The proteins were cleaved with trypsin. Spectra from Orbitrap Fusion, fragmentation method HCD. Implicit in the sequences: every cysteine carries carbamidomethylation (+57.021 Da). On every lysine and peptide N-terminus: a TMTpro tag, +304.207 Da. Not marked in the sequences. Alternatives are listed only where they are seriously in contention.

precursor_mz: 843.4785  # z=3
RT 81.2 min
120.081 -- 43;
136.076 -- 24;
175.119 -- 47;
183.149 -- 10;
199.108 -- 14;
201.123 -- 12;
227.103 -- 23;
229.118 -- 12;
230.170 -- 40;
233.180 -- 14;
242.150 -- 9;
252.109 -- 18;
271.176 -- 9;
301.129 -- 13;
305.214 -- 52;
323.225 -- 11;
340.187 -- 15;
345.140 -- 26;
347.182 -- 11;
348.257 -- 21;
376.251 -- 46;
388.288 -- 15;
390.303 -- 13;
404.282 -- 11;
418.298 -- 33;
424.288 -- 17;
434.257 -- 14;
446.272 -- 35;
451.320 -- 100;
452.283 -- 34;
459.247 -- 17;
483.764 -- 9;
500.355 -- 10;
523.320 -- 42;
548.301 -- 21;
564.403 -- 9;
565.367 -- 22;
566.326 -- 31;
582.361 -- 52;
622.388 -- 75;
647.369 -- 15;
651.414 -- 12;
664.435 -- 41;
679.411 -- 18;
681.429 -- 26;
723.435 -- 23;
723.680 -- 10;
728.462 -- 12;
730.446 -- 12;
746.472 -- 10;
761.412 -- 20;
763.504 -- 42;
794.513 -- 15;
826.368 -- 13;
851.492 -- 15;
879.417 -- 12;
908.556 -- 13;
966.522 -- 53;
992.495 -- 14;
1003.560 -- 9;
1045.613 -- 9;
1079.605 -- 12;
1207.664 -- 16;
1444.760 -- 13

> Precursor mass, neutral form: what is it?
Result 2527.414 Da; calc: (m/z − 1.00728) × 3.

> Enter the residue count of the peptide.
Its length is 16 residues.

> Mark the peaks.
immonium F 120.081 | immonium Y 136.076 | internal VT 201.123 | internal DI 229.118 | internal IQ 242.150 | internal HN 252.109 | internal YH 301.129 | intact tag 305.214 | internal TQD 345.140 | a1 348.257 | b1 376.251 | y5-NH3^2+ 446.272 | y1 451.320 | b2 523.320 | y2 582.361 | b3 622.388 | y3 681.429 | b4 723.435 | y4 794.513 | b5 851.492 | y5 908.556 | b6 966.522 | y14^2+ 1003.560 | y6 1045.613 | b7 1079.605 | b8 1207.664

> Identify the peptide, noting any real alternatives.
* AFVTQDIQLYHNLVMK [0.99]

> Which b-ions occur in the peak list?
b1, b2, b3, b4, b5, b6, b7 and b8.

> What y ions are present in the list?
y1, y2, y3, y4, y5, y6 and y14.

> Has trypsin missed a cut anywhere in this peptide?
No, none.

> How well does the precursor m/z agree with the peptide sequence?
Error in ppm: +0.7 (calculated m/z 843.4779).